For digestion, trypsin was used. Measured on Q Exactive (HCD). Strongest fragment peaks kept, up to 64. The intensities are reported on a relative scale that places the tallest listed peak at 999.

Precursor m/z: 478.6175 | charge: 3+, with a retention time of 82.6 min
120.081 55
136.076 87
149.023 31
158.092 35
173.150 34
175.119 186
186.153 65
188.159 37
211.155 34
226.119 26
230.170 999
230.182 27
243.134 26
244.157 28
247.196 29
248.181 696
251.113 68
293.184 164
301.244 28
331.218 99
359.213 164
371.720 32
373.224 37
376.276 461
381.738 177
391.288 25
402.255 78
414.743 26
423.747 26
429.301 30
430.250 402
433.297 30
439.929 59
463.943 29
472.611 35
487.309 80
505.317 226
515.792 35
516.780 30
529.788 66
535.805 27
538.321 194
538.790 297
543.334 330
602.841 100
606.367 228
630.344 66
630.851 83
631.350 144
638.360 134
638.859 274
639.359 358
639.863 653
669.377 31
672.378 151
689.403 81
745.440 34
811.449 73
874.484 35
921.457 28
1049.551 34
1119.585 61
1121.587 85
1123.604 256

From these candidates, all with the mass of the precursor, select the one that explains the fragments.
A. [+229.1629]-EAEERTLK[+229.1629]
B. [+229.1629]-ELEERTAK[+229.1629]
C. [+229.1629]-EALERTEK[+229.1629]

The answer is C.

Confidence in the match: 99%
Matched peaks: 230.170 cleaved tag, 244.157 y2-H2O++, 331.218 a1, 359.213 b1, 373.224 y4-NH3++, 376.276 y1, 381.738 y4++, 402.255 a2, 414.743 b5++, 430.250 b2, 472.611 precursor-H2O+++, 487.309 y2-H2O, 505.317 y2, 529.788 b7++, 538.321 y7++, 543.334 b3, 606.367 y3, 672.378 b4, 745.440 y4-NH3, 811.449 b5-NH3, 874.484 y5-NH3